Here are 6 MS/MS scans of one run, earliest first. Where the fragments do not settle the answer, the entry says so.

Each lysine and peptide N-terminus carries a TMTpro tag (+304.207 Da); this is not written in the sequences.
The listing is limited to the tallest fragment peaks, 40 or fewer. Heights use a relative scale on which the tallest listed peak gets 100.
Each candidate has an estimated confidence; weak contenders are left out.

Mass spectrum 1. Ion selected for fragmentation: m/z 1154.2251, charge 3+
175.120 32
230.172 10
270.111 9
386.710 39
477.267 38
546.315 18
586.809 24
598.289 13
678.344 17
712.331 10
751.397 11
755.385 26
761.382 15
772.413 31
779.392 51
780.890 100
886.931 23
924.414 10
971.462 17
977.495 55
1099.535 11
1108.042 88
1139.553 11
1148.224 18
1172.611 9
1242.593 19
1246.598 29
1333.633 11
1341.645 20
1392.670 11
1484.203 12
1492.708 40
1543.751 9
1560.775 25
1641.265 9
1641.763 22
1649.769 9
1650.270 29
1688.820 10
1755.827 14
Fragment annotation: 175.120 is y1, 546.315 is y4, 772.413 is y6, 386.710 is y6^2, 1172.611 is y10, 586.809 is y10^2, 1560.775 is y14, 780.890 is y14^2, 886.931 is y16^2, 1108.042 is y20^2, 1242.593 is y23^2, 1341.645 is y25^2, 1492.708 is y29^2, 477.267 is b2, 678.344 is b5, 779.392 is b6, 977.495 is b8, 1246.598 is b11, 1333.633 is b12, 1688.820 is b15, 755.385 is y6-NH3, 971.462 is y8-NH3, 1543.751 is y14-NH3, 1755.827 is y16-NH3, 1099.535 is y20-NH3^2, 1484.203 is y29-NH3^2, 761.382 is b6-H2O, 751.397 is a6, 1148.224 is precursor-H2O^3, 270.111 is int PGD, 598.289 is int PGDSLQ
Putative peptide: GDGGSTPTPGDSLQNPDTASEALSEPESQRR
Certainty: highly likely, 90%
Other contenders: none
Backbone bonds with an ion: 12 of 30
From protein: Mitoguardin 2 (Miga2, Q8BK03)
Protein's organism: Mus musculus

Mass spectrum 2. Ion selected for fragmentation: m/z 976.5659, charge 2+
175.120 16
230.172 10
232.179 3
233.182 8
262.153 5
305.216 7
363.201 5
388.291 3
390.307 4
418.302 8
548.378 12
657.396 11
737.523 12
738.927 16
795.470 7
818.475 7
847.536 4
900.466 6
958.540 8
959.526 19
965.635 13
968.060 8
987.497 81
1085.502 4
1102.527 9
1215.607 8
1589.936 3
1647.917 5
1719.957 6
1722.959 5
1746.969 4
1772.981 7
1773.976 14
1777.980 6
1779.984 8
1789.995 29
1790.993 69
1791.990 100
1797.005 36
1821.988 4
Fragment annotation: 175.120 is y1, 262.153 is y2, 363.201 is y3, 900.466 is y8, 987.497 is y9, 1102.527 is y10, 1215.607 is y11, 737.523 is b1, 965.635 is b3, 657.396 is b7^2, 738.927 is b8^2, 1589.936 is b9, 795.470 is b9^2, 1085.502 is y10-NH3, 968.060 is precursor-NH3^2, 305.216 is intact tag
Putative peptide: KLDSGGFYITSR
Certainty: almost certain, 99%
Other contenders: none
Backbone bonds with an ion: 9 of 11
From protein: Proto-oncogene tyrosine-protein kinase Src (Src, P05480)
Protein's organism: Mus musculus

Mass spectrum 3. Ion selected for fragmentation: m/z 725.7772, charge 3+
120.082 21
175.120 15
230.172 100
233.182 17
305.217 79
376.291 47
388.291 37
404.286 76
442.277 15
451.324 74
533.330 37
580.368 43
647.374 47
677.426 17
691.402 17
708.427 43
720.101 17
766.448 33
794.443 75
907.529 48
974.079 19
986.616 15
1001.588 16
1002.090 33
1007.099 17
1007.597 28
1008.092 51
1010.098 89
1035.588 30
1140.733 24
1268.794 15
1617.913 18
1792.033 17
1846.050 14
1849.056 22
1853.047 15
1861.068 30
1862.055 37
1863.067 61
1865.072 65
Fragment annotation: 451.324 is y1, 580.368 is y2, 708.427 is y3, 1140.733 is y4, 1268.794 is y5, 404.286 is b1, 533.330 is b2, 647.374 is b3, 794.443 is b4, 907.529 is b5, 1035.588 is b6, 691.402 is y3-NH3, 376.291 is a1, 766.448 is a4, 1007.597 is a6, 720.101 is precursor-NH3^3, 120.082 is imm(F), 305.217 is intact tag
Putative peptide: VENFIQKQEK
Certainty: almost certain, 99%
Other contenders: none
Backbone bonds with an ion: 9 of 9
From protein: Phosphatidylinositol transfer protein beta isoform (Pitpnb, P53811)
Protein's organism: Mus musculus

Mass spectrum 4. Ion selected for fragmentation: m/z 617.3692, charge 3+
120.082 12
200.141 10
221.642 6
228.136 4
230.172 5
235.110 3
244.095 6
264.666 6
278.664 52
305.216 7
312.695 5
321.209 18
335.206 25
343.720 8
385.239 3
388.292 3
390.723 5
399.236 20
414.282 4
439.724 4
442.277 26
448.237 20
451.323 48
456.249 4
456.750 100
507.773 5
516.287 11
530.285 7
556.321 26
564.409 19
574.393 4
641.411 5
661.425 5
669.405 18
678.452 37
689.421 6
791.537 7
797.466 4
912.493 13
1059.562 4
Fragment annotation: 451.323 is y1, 564.409 is y2, 678.452 is y3, 791.537 is y4, 442.277 is b1, 221.642 is b1^2, 556.321 is b2, 278.664 is b2^2, 669.405 is b3, 335.206 is b3^2, 797.466 is b4, 399.236 is b4^2, 912.493 is b5, 456.750 is b5^2, 1059.562 is b6, 530.285 is b6^2, 661.425 is y3-NH3, 390.723 is b4-NH3^2, 448.237 is b5-NH3^2, 414.282 is a1, 641.411 is a3, 200.141 is int NL-CO, 228.136 is int NL, 244.095 is int QD, 120.082 is imm(F), 305.216 is intact tag
Putative peptide: HNLQDFINIK
Certainty: almost certain, 99%
Other contenders: none
Backbone bonds with an ion: 9 of 9
From protein: Microtubule-associated protein 1B (Map1b, P14873)
Protein's organism: Mus musculus

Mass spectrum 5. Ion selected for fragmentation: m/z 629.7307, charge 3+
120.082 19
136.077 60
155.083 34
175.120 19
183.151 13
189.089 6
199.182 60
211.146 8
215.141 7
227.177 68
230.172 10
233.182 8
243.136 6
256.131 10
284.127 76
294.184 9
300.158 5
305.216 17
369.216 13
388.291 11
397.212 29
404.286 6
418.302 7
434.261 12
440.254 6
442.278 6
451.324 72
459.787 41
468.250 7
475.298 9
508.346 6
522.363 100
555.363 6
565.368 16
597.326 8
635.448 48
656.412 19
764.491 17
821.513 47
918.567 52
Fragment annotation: 451.324 is y1, 508.346 is y2, 565.368 is y3, 442.278 is b1, 555.363 is b2, 656.412 is b3, 475.298 is b6-H2O^2, 305.216 is intact tag
Putative peptide: HLTPITLELGGK
Certainty: highly likely, 90%
Other contenders: none
Backbone bonds with an ion: 6 of 11

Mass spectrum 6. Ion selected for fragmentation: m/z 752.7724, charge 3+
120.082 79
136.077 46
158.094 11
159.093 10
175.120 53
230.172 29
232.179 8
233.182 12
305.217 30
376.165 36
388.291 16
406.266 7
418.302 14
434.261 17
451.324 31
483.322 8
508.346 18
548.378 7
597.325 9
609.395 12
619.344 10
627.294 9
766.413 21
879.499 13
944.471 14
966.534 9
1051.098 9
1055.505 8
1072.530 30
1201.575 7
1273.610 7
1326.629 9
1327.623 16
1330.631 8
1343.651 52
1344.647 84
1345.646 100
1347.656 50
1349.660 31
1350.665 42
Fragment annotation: none
Putative peptide: no reliable match

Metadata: The sample was obtained from Mus musculus. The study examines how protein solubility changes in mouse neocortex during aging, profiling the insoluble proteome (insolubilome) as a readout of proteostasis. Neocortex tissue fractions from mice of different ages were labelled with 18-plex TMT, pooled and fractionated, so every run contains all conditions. Sample conditions: run type: fraction series; material: neocortex; fraction: basic pH fraction 20. The digestion used trypsin. Spectra were acquired by HCD fragmentation; the instrument was Orbitrap Exploris 480.